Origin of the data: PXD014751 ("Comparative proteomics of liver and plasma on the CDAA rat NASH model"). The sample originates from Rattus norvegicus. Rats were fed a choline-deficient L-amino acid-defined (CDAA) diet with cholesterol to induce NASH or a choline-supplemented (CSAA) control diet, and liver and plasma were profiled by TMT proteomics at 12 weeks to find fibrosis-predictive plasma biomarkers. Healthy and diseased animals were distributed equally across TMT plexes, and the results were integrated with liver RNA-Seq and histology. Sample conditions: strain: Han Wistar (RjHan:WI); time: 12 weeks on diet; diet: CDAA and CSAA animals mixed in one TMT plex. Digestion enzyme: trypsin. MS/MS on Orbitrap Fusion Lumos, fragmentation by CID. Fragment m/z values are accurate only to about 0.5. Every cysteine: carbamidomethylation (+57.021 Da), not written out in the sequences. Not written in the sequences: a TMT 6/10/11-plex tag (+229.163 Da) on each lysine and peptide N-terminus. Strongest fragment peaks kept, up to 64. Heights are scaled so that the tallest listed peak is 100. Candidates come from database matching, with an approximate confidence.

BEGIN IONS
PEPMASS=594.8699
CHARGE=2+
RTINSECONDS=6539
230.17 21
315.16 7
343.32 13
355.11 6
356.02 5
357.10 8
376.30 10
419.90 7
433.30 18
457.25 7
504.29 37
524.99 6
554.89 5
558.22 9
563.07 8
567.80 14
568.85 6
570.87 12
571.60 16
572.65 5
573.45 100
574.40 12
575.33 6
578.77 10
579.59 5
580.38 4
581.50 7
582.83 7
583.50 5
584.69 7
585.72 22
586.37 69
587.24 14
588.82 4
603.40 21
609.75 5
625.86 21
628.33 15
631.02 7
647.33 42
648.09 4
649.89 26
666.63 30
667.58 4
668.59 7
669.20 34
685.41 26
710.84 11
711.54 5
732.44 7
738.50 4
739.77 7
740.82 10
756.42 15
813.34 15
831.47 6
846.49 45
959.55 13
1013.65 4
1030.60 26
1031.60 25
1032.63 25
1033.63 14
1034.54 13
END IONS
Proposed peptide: LNEVAGK
Confidence: 0.99
Other candidates: none found
Calculated mass: 1187.7280 Da; Error: -2.3 ppm; Explained intensity: 26%; Protein match: Argininosuccinate synthase (Ass1, P09034); Species: Rattus norvegicus; Peptide ends: one end was not made by the enzyme
Fragment annotation:
* 376.30 = y1
* 433.30 = y2
* 504.29 = y3
* 603.40 = y4
* 732.44 = y5
* 846.49 = y6
* 343.32 = b1
* 457.25 = b2
* 685.41 = b4
* 756.42 = b5
* 813.34 = b6
* 738.50 = b5-H2O
* 315.16 = a1
* 558.22 = a3
* 585.72 = parent-H2O^2